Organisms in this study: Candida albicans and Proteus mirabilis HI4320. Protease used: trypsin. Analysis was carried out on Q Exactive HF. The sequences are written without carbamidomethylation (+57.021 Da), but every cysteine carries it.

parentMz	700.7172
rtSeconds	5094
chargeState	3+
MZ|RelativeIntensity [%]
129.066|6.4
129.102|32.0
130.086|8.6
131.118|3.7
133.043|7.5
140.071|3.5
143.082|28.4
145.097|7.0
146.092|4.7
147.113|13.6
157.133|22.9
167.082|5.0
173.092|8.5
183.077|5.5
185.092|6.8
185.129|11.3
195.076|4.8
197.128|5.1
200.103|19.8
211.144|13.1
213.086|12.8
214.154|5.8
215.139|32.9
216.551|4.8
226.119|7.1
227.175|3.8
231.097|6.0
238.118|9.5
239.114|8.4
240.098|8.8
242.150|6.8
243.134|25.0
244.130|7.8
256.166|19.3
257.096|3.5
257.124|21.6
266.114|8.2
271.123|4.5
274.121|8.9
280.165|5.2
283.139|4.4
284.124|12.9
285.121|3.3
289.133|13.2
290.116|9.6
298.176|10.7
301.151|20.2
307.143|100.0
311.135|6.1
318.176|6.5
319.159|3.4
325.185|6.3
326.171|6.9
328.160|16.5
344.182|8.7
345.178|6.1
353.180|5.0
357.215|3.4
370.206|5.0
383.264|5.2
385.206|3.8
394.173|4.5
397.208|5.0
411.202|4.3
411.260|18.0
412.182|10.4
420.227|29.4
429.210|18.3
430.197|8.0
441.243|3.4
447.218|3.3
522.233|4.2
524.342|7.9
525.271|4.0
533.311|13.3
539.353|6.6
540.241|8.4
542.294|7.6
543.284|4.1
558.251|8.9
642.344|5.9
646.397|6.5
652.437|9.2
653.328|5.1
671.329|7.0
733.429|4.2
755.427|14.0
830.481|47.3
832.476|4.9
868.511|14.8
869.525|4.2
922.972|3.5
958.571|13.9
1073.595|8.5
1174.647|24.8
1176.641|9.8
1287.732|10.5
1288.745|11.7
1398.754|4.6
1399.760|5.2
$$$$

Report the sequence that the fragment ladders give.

The 3+ precursor at m/z 700.7172 corresponds to a neutral mass of 2099.130 Da.

Starting from water plus a proton (19.018), the y series reads from the C-terminus:
y1 147.113: +128.095 = K
y2 307.143: +160.030 = C(+57.02)
y3 420.227: +113.084 = L/I
y4 533.311: +113.084 = L/I
y5 646.397: +113.086 = L/I
y6 733.429: +87.032 = S
y7 830.481: +97.052 = P
y8 958.571: +128.090 = K
y9 1073.595: +115.024 = D
y10 1174.647: +101.052 = T
y11 1287.732: +113.085 = L/I
Subtract the last y ion from the whole peptide (MH+): 812.41 = an unresolved gap

Series: b; read from: N-terminus; start: a proton (1.007):
b2 143.082: +142.075 = a mass that would fit A + A
b3 256.166: +113.084 = L/I
b4 385.206: +129.040 = E

From b 385.206, y 1287.732 and the neutral mass: 428.21 = an unresolved gap

Together the steps give [142.075]LE[428.21]LTDKPSLLLCK, with each open stretch written as its mass. Any L could be I.

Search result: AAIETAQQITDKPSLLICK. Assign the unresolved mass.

142.075 Da is AA, whose residues add up to 142.074.
428.21 Da is TAQQ, whose residues add up to 428.202.
Whole peptide: calculated 2099.130 Da, measured 2099.130.

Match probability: 99%
Peak labels: {"129.102": "y1-18", "130.086": "y1-17", "133.043": "imm. C(cam)", "143.082": "b2", "147.113": "y1", "256.166": "b3", "280.165": "internal PSL-18", "283.139": "internal TAQ-18", "289.133": "y2-18", "290.116": "y2-17", "298.176": "internal PSL", "301.151": "internal TAQ", "307.143": "y2", "326.171": "internal IET-18", "328.160": "internal AQQ", "344.182": "internal IET", "345.178": "internal TDK", "357.215": "a4", "370.206": "internal QQI", "385.206": "b4", "411.260": "internal PSLL", "420.227": "y3", "429.210": "internal TAQQ", "441.243": "internal AQQI", "524.342": "internal PSLLI", "533.311": "y4", "646.397": "y5", "733.429": "y6", "830.481": "y7", "958.571": "y8", "1073.595": "y9", "1174.647": "y10", "1287.732": "y11", "1288.745": "y11 13C", "1398.754": "y12-17", "1399.760": "y12-17 13C"}